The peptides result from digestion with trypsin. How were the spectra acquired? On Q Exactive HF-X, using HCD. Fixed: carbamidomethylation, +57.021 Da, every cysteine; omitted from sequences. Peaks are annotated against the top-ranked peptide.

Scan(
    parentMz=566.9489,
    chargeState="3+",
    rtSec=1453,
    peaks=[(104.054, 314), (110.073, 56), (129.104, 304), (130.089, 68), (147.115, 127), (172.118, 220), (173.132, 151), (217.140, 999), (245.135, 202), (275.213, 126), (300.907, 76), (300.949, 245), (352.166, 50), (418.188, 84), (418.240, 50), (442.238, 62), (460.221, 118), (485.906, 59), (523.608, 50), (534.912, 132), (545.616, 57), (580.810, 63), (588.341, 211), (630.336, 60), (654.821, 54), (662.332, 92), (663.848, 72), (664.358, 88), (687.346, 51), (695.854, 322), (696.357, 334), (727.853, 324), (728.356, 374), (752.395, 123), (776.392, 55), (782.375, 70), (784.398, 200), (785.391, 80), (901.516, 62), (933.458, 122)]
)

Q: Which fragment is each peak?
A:
ion	m/z
y1 +K	147.115
y2 +K	275.213
y5 +PSE	588.341
y8 +GQK	901.516
y11^2+ +M(+15.99)QM(+15.99)	662.332
y12^2+ +M	727.853
y13^2+ +L	784.398
b2 +ML	245.135
y1-18	129.104
y1-17	130.089
y11-64^2+	630.336
y12-64^2+	695.854
y13-64^2+	752.395
a2	217.140
prec-64^3+	545.616
int(KPSE)	442.238
imm M	104.054
y12-64^2+ isotope	696.357
y12^2+ isotope	728.356

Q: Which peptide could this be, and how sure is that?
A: MLMM(+15.99)QM(+15.99)GQKPSEKK
Confidence: 90%
Lower-ranked matches: MLM(+15.99)M(+15.99)QMGQKPSEKK (5%)
The doubt is over which residue is modified.